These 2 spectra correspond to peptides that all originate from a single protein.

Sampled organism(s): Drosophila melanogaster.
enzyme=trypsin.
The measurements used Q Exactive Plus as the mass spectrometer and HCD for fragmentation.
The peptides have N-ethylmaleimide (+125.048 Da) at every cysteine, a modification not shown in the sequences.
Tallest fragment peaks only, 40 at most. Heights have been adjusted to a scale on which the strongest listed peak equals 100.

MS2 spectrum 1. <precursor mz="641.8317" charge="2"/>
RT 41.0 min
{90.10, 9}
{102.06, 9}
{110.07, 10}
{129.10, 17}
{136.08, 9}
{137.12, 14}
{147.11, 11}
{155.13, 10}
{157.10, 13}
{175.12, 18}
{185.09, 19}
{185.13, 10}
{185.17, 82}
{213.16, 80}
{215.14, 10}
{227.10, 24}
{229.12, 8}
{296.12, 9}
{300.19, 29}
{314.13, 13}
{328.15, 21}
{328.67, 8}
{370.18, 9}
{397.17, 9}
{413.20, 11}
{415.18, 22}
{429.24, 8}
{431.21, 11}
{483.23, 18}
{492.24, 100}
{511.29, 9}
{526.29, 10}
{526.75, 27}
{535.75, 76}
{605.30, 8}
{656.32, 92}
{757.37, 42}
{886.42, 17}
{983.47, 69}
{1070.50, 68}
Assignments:
185.13 y1 +R[+10.0083]
656.32 y6
328.67 y6²⁺
757.37 y7 +T
886.42 y8 +E
983.47 y9 +P
492.24 y9²⁺
1070.50 y10 +S
535.75 y10²⁺
213.16 b2 +LV
300.19 b3 +S
526.29 b5 +PE
370.18 y7-H2O²⁺
483.23 y9-H2O²⁺
526.75 y10-H2O²⁺
185.17 a2
157.10 SP-CO internal
185.09 SP internal
227.10 PE internal
296.12 SPE-H2O internal
314.13 SPE internal
328.15 PET internal
413.20 VSPE internal
415.18 SPET internal
102.06 immonium E
Candidates:
1) LVSPETPSETGR[+10.0083] (confidence 99%)

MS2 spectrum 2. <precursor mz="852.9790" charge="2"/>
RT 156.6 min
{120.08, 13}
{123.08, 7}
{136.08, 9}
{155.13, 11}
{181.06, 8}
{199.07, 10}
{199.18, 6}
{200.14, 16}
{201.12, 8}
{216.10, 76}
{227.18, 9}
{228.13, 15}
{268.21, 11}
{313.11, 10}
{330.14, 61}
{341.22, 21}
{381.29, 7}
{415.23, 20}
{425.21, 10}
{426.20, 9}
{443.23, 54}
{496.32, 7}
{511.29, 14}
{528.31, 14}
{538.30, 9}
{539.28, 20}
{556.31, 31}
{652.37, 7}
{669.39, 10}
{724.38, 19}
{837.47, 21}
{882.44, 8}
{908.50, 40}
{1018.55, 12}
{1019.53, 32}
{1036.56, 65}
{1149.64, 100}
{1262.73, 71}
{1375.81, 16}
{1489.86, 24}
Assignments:
155.13 y1 +K[+8.0142]
268.21 y2 +L
381.29 y3 +I
496.32 y4 +D
724.38 y5 +C
837.47 y6 +L
908.50 y7 +A
1036.56 y8 +Q
1149.64 y9 +I
1262.73 y10 +L
1375.81 y11 +L
1489.86 y12 +N
216.10 b2 +SQ
330.14 b3 +N
443.23 b4 +L
556.31 b5 +L
669.39 b6 +I
1018.55 y8-H2O
1019.53 y8-NH3
199.07 b2-NH3
313.11 b3-NH3
425.21 b4-H2O
426.20 b4-NH3
538.30 b5-H2O
539.28 b5-NH3
652.37 b6-NH3
415.23 a4
528.31 a5
199.18 LL-CO internal
200.14 NL-CO internal
227.18 LL internal
228.13 NL internal
341.22 NLL internal
Candidates:
1) SQNLLIQALCDILK[+8.0142] (confidence 99%)

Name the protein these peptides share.
Ubiquitin carboxyl-terminal hydrolase MINDY-3 homolog (mindy3, Q9VWN5).

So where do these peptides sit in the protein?
SQNLLIQALCDILK (170-183), LVSPETPSETGR (414-425).

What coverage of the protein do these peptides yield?
Residue count: 26 covered of 560 total (5%).